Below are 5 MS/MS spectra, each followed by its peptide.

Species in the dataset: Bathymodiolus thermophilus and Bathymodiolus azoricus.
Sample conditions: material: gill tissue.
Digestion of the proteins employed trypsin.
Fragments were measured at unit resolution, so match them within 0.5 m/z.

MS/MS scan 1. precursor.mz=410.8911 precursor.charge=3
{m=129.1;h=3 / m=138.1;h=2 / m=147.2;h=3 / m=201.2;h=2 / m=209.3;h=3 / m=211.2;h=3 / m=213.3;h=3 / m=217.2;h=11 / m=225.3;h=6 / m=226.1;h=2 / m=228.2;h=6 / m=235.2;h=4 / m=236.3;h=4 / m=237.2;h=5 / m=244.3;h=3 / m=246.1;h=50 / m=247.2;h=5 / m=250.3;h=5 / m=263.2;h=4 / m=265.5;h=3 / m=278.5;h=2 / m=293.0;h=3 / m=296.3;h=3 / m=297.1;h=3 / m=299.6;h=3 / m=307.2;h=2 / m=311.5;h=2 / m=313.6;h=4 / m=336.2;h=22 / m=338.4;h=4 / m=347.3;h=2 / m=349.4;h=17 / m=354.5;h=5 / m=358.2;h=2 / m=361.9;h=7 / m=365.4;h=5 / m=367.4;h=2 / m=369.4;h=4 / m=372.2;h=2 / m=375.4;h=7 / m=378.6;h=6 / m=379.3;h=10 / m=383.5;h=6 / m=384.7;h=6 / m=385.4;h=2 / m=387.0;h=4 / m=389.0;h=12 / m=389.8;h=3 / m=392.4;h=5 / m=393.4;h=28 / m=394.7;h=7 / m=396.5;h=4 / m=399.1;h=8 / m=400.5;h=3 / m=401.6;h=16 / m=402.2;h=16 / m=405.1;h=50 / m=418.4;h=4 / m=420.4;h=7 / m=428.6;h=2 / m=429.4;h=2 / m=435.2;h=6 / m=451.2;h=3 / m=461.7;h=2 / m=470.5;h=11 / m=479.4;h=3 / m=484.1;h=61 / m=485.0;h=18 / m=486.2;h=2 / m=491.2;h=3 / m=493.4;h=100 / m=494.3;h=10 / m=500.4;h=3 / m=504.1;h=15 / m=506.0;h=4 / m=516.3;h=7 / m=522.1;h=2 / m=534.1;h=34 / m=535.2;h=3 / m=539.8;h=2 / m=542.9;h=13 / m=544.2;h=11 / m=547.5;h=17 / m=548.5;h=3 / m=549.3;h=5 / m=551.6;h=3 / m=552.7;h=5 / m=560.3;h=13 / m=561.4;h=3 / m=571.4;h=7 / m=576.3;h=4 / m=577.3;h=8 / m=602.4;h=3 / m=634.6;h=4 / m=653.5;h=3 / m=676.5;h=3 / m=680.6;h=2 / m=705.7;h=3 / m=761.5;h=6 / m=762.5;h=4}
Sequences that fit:
1) HSPLVHNAEVK - near certain, 99%
Labelled peaks: 246.1 (y(2)), 336.2 (b(6)(2+) or y(9)(3+)), 349.4 (y(6)(2+)), 393.4 (b(7)(2+)), 399.1 (y(7)(2+)), 405.1 (precursor-18(3+)), 435.2 (b(4)), 484.1 (b(9)-18(2+)), 493.4 (b(9)(2+)), 504.1 (y(9)(2+)), 534.1 (b(5) or b(10)-18(2+)), 542.9 (b(10)(2+)), 547.5 (y(10)(2+)), 560.3 (y(5)), 561.4 (y(5) isotope)

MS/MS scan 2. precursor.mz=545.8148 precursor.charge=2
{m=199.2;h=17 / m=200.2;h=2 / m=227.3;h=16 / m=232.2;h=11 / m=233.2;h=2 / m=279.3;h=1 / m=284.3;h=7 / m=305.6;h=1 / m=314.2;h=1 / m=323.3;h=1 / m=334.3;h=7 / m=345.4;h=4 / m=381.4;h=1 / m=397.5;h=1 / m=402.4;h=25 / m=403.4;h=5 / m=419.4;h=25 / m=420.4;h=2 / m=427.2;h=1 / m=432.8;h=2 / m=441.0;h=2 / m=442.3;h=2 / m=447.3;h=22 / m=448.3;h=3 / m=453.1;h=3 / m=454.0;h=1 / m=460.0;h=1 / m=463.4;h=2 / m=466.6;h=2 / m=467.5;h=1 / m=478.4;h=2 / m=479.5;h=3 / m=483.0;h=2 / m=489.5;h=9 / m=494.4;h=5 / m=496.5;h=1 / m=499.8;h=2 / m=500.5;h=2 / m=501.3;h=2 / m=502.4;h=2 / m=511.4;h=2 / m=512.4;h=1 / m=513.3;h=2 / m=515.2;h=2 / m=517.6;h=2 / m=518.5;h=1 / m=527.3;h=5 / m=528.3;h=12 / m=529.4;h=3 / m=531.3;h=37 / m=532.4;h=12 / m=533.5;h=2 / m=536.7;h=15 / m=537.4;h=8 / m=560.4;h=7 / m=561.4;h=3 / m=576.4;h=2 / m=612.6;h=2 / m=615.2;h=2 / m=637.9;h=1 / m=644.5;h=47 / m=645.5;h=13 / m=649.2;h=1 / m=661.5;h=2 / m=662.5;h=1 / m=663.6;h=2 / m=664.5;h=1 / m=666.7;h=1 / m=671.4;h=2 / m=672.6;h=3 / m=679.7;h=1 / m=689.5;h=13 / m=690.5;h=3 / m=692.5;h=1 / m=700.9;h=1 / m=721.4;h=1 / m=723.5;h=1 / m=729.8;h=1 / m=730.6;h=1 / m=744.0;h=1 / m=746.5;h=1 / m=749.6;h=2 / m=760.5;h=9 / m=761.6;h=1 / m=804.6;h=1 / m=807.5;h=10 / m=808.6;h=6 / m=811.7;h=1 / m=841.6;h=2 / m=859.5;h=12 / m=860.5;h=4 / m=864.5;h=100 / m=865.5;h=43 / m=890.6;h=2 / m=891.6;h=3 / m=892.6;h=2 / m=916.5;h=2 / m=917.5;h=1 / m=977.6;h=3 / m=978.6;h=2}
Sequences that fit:
1) LLGYIEGIGR - near certain, 99%
Labelled peaks: 199.2 (a(2)), 227.3 (b(2)), 232.2 (y(2)), 284.3 (b(3)), 345.4 (y(3)), 402.4 (y(4)), 403.4 (y(4) isotope), 419.4 (a(4)), 447.3 (b(4)), 448.3 (b(4) isotope), 489.5 (y(9)(2+)), 531.3 (y(5)), 532.4 (y(5) isotope), 536.7 (precursor-18(2+)), 560.4 (b(5)), 561.4 (b(5) isotope), 644.5 (y(6)), 645.5 (y(6) isotope), 671.4 (b(6)-18), 689.5 (b(6)), 690.5 (b(6) isotope), 807.5 (y(7)), 808.6 (y(7) isotope), 859.5 (b(8)), 860.5 (b(8) isotope), 864.5 (y(8)), 865.5 (y(8) isotope), 916.5 (b(9)), 917.5 (b(9) isotope), 977.6 (y(9)), 978.6 (y(9) isotope)

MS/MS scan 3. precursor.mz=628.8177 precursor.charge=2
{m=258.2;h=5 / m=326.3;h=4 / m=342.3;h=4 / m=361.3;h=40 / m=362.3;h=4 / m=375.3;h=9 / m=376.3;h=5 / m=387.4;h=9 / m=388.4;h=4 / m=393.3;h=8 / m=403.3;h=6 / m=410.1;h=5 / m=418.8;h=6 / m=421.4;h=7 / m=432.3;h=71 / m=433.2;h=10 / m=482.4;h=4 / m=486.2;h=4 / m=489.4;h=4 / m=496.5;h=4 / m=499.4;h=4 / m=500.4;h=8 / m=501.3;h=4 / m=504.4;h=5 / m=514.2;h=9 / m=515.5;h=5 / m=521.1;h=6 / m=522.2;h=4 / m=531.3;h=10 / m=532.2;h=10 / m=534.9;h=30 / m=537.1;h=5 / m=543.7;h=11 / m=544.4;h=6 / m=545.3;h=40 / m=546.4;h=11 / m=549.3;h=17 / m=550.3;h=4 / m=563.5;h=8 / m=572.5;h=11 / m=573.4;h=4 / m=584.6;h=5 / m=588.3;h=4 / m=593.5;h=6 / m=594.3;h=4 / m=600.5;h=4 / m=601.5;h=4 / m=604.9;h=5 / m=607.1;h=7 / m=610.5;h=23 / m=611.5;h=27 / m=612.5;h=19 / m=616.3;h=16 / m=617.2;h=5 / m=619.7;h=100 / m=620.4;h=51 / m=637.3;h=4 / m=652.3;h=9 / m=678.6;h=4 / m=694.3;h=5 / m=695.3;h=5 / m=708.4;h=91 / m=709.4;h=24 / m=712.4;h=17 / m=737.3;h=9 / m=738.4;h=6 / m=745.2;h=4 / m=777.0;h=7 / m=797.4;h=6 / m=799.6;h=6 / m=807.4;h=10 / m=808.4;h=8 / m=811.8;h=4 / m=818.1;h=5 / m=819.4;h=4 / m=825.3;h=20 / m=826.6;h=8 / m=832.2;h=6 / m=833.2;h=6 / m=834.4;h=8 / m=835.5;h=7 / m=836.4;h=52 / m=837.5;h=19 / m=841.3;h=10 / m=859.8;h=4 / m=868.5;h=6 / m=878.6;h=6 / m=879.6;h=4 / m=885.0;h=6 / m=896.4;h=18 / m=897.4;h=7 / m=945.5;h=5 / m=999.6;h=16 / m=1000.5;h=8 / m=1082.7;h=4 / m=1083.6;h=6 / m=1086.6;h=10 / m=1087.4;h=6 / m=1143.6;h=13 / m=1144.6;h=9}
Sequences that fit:
1) LGSYQYIAGER - near certain, 99%
Labelled peaks: 258.2 (b(3)), 361.3 (y(3)), 362.3 (y(3) isotope), 393.3 (a(4)), 432.3 (y(4)), 433.2 (y(4) isotope), 500.4 (y(8)(2+)), 531.3 (b(5)-18), 532.2 (b(5)-17), 534.9 (y(9)-18(2+)), 543.7 (y(9)(2+)), 545.3 (y(5)), 546.4 (y(5) isotope), 549.3 (b(5)), 550.3 (b(5) isotope), 563.5 (y(10)-18(2+)), 572.5 (y(10)(2+)), 619.7 (precursor-18(2+)), 694.3 (b(6)-18), 708.4 (y(6)), 709.4 (y(6) isotope), 712.4 (b(6)), 797.4 (a(7)), 807.4 (b(7)-18), 819.4 (y(7)-17), 825.3 (b(7)), 836.4 (y(7)), 837.5 (y(7) isotope), 868.5 (a(8)), 896.4 (b(8)), 897.4 (b(8) isotope), 999.6 (y(8)), 1000.5 (y(8) isotope), 1086.6 (y(9)), 1087.4 (y(9) isotope), 1143.6 (y(10)), 1144.6 (y(10) isotope)

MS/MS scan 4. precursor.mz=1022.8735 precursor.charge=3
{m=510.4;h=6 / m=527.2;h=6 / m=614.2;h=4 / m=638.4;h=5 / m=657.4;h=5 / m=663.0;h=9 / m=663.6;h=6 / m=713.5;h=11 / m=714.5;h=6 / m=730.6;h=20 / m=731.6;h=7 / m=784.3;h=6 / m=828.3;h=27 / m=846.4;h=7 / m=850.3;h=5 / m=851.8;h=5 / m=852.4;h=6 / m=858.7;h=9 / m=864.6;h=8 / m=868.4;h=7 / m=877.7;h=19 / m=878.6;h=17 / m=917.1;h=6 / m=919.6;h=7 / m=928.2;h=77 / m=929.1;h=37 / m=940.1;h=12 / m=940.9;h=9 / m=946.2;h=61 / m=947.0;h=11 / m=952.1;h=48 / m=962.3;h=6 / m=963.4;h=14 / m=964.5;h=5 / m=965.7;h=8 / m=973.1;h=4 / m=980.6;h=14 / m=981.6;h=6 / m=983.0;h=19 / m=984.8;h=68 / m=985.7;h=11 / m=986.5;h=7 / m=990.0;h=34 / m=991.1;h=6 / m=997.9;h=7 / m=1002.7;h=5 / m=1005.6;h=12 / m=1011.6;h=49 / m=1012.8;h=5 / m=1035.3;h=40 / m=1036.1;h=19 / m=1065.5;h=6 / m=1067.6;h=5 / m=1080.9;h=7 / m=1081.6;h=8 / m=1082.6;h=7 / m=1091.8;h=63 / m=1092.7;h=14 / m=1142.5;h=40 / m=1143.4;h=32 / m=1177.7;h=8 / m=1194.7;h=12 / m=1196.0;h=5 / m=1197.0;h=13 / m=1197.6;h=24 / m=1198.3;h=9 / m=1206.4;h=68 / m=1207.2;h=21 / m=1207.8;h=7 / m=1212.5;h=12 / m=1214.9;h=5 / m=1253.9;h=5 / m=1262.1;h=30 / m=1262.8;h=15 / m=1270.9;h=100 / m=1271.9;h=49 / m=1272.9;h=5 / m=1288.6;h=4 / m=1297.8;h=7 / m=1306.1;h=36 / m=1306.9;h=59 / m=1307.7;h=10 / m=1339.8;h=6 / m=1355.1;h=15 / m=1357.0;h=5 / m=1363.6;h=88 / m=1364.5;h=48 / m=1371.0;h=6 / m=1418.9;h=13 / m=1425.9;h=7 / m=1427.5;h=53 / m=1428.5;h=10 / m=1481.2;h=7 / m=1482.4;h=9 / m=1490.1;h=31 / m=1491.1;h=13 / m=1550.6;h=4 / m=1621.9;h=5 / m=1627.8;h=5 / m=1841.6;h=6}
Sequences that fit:
1) VNQNAEQTITITVNDTPLQQKPSVNVSK - near certain, 99%
Labelled peaks: 527.2 (b(5)), 663.0 (y(12)(2+)), 713.5 (y(13)(2+) or y(7)-17), 730.6 (y(7)), 731.6 (y(7) isotope), 784.3 (b(7)), 828.3 (y(15)(2+)), 858.7 (y(8)), 877.7 (y(16)(2+)), 928.2 (y(17)(2+)), 952.1 (y(26)(3+)), 980.6 (b(9)-18), 981.6 (b(9)-18 isotope), 984.8 (y(18)(2+)), 990.0 (y(27)(3+)), 1035.3 (y(19)(2+)), 1081.6 (b(10)-18), 1091.8 (y(20)(2+)), 1142.5 (y(21)(2+)), 1194.7 (b(11)-18), 1197.6 (y(22)-17(2+) or y(22)-18(2+)), 1206.4 (y(22)(2+)), 1212.5 (b(11)), 1270.9 (y(23)(2+)), 1306.1 (y(24)(2+)), 1363.6 (y(25)(2+)), 1425.9 (y(13)), 1427.5 (y(26)(2+))

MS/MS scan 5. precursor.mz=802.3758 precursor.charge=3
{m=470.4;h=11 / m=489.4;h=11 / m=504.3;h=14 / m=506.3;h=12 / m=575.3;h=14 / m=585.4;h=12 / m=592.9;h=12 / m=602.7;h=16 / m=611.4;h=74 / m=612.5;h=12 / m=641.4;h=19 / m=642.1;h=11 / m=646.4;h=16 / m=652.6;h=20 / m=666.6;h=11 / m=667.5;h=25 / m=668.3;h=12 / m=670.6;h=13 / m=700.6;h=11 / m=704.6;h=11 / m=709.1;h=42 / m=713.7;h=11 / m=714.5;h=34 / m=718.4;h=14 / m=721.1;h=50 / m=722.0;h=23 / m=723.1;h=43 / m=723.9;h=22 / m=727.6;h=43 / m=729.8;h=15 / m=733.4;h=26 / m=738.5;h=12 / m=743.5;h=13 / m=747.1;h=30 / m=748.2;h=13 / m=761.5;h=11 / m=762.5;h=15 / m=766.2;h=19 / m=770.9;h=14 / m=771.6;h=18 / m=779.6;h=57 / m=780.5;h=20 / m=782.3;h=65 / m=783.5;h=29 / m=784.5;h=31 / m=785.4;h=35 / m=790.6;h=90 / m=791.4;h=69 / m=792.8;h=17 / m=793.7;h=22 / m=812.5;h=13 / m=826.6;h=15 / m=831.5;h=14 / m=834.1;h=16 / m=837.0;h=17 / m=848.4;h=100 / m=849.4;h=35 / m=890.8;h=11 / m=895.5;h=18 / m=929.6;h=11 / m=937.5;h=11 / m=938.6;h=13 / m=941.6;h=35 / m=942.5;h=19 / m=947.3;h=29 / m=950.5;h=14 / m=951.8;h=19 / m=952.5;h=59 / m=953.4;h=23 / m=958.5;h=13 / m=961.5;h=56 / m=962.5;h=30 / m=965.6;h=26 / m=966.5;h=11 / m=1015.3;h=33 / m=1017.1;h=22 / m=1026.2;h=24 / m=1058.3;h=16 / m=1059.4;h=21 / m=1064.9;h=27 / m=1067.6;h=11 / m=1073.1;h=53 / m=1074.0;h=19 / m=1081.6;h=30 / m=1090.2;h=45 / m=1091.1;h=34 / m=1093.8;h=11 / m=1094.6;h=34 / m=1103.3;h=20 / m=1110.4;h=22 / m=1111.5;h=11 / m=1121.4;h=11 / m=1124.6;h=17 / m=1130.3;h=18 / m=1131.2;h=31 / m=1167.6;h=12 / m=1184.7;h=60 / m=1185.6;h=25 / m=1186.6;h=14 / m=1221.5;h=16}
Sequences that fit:
1) VTASFTDGSVTTQGTGIDYENNK - near certain, 99%
Labelled peaks: 504.3 (y(4)), 506.3 (b(5)), 667.5 (y(5)), 668.3 (y(5) isotope), 670.6 (y(12)(2+)), 721.1 (y(13)(2+)), 727.6 (b(15)(2+)), 779.6 (b(8)), 780.5 (b(8) isotope), 782.3 (y(6)), 783.5 (y(6) isotope), 812.5 (b(17)(2+)), 848.4 (b(9)-18), 849.4 (b(9)-18 isotope), 895.5 (y(7)), 950.5 (y(18)(2+)), 951.8 (b(19)(2+)), 952.5 (y(8)), 953.4 (y(8) isotope), 965.6 (b(10)), 966.5 (b(10) isotope), 1067.6 (y(20)(2+)), 1073.1 (b(21)(2+)), 1103.3 (y(21)(2+)), 1110.4 (y(10)), 1111.5 (y(10) isotope), 1130.3 (b(22)(2+)), 1167.6 (b(12))